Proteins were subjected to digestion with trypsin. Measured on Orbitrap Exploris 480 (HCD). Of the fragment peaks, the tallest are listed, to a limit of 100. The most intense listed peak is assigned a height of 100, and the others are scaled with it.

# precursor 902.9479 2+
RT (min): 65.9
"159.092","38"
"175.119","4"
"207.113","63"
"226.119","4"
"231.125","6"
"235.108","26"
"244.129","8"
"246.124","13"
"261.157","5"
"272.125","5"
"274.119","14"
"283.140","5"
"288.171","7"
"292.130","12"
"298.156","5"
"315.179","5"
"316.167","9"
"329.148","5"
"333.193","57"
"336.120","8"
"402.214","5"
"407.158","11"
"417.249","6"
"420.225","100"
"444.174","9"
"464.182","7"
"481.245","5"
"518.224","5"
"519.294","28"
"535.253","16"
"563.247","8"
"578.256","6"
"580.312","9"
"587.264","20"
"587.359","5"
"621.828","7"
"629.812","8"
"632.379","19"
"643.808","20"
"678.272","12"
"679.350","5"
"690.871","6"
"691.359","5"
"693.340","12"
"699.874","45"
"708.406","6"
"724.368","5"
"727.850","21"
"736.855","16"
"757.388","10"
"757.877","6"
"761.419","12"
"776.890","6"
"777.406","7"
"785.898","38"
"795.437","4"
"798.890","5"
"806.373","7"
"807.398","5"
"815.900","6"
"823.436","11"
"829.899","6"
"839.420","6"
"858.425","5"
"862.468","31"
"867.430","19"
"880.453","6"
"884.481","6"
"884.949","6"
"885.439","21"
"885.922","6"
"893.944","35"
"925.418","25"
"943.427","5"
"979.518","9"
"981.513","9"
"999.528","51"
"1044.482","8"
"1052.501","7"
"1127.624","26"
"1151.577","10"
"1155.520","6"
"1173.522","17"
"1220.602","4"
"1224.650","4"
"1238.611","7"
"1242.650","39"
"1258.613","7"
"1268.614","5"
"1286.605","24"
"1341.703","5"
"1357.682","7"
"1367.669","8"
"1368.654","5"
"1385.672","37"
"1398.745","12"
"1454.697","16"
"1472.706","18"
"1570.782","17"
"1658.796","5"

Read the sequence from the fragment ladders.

From precursor m/z 902.9479 and charge 2+, the neutral mass comes to 1803.881 Da.

The y series goes from the C-terminus, and its starting value is water plus a proton (19.018):
y2 333.193: +314.175 = a gap that could be K + W
y3 420.225: +87.032 = S
y4 519.294: +99.069 = V
y5 632.379: +113.085 = L/I
y6 761.419: +129.040 = E
y7 862.468: +101.049 = T
y8 999.528: +137.060 = H
y9 1127.624: +128.096 = K
y10 1242.650: +115.026 = D
y? 1398.745: +156.095 = a gap that could be R, or G + V
y? 1570.782: +172.037 = a gap that could be D + G
Delta mass, final y ion to intact peptide (MH+): 234.11 = a gap that could be A + Y, or F + S, or H + P

Here is the b series, read from the N-terminus and starting from a proton (1.007):
b2 235.108: +234.101 = a gap that could be A + Y, or F + S, or H + P
b3 292.130: +57.022 = G
b4 407.158: +115.028 = D
b5 464.182: +57.024 = G
b6 563.247: +99.065 = V
b7 678.272: +115.025 = D
b8 806.373: +128.101 = K
b9 943.427: +137.054 = H
b10 1044.482: +101.055 = T
b11 1173.522: +129.040 = E
b12 1286.605: +113.083 = L/I
b13 1385.672: +99.067 = V
b14 1472.706: +87.034 = S
b15 1658.796: +186.090 = W
(MH+ - H2O) less the final b ion: 128.08 = K

So far the sequence reads [gap 234.101]GDGVDKHTELVSWK, with masses in place of the unread parts. Mass does not tell L from I, so L stands for either.

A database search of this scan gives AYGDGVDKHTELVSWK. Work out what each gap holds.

AY weighs 234.100, for the gap of 234.101.
The whole peptide comes to 1803.879 Da, against 1803.881 measured.

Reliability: 99%
Labelled peaks:
ion	m/z
y2	333.193
y3	420.225
y4	519.294
y5	632.379
y6	761.419
y7	862.468
y8	999.528
y9	1127.624
y10	1242.650
y10++	621.828
y12	1398.745
y12++	699.874
y13++	757.388
y14	1570.782
y14++	785.898
y15++	867.430
b2	235.108
b3	292.130
b4	407.158
b5	464.182
b6	563.247
b7	678.272
b8	806.373
b9	943.427
b10	1044.482
b11	1173.522
b11++	587.264
b12	1286.605
b12++	643.808
b13	1385.672
b13++	693.340
b14	1472.706
b14++	736.855
b15	1658.796
b15++	829.899
y2-H2O	315.179
y2-NH3	316.167
y3-H2O	402.214
y8-H2O	981.513
y10-H2O	1224.650
y12-H2O++	690.871
y12-NH3++	691.359
y14-H2O++	776.890
y15-H2O++	858.425
b3-H2O	274.119
b9-H2O	925.418
b11-H2O++	578.256
b13-H2O	1367.669
b13-NH3	1368.654
b14-H2O	1454.697
b14-H2O++	727.850
a2	207.113
a6	535.253
a12	1258.613
a13	1357.682
parent-H2O++	893.944
internal DK	244.129
internal DGV	272.125
internal GDGV	329.148
internal YGD	336.120
internal HTEL	481.245
immonium W	159.092